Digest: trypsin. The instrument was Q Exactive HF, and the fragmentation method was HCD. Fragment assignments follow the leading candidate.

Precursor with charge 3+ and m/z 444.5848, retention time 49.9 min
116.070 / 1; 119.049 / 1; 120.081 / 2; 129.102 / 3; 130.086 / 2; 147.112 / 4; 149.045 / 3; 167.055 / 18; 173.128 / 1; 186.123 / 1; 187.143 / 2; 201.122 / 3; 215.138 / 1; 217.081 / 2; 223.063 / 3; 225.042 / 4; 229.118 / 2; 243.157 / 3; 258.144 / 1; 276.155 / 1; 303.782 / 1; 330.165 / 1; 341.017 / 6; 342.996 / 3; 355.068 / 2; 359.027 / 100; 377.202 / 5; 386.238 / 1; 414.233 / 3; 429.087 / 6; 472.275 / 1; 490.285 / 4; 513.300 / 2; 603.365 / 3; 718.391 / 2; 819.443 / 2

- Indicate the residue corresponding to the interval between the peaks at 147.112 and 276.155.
  A difference of 129.043 is observed; it matches glutamate (E), residue mass 129.043.

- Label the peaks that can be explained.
  147.112 [y1] | 276.155 [y2] | 377.202 [y3] | 490.285 [y4] | 603.365 [y5] | 718.391 [y6] | 819.443 [y7] | 186.123 [b2] | 414.233 [b4] | 513.300 [b5] | 129.102 [y1-H2O] | 130.086 [y1-NH3] | 258.144 [y2-H2O] | 472.275 [y4-H2O] | 386.238 [a4]

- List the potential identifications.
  {"GKDLVTDLLTEK": 0.99}

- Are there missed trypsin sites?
  Yes; the enzyme missed 1, after K2.